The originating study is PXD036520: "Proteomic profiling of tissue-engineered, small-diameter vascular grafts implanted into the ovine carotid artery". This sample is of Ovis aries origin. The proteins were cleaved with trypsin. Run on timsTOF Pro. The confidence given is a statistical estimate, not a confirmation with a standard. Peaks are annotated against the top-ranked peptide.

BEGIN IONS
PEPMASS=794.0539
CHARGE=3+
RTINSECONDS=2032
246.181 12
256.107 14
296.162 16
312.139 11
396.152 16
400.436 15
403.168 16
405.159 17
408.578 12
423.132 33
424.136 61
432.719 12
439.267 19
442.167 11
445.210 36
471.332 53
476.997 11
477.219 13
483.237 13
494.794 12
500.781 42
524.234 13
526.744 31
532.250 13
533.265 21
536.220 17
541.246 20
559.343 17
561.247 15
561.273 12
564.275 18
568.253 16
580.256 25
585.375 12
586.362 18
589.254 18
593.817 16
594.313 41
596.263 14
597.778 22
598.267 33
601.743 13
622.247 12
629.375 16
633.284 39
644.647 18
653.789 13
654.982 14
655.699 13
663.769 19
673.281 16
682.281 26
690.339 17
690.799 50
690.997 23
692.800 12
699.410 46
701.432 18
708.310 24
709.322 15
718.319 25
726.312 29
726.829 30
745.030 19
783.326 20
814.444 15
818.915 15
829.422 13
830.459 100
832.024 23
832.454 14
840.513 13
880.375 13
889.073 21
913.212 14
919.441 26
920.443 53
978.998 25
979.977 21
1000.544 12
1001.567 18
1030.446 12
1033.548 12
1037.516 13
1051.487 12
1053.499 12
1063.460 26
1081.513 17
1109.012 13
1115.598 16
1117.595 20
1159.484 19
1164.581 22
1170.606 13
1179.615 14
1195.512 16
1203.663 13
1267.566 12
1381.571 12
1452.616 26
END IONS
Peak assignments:
| m/z | ion |
|---|---|
| 246.181 | y2 +VK |
| 471.332 | y4 +PK |
| 585.375 | y5 +N |
| 699.410 | y6 +N |
| 830.459 | y7 +M |
| 1000.544 | y9 +AV |
| 500.781 | y9++ |
| 1115.598 | y10 +D |
| 593.817 | y11++ +A |
| 978.998 | y18++ |
| 745.030 | y20+++ +FE |
| 561.247 | b4 |
| 708.310 | b5 +F |
| 880.375 | b7 +GD |
| 633.284 | b11++ |
| 690.799 | b12++ +D |
| 726.312 | b13++ +A |
| 589.254 | b10-NH3++ |
| 682.281 | b12-NH3++ |
| 1109.012 | b20-NH3++ |
| 439.267 | NPKV internal |
Leading candidate: FFEHFGDLSNADAVMNNPKVK
Posterior probability: 0.99
Bond coverage: 14 of 20 | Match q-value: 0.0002 | Observed mass: 2379.140 Da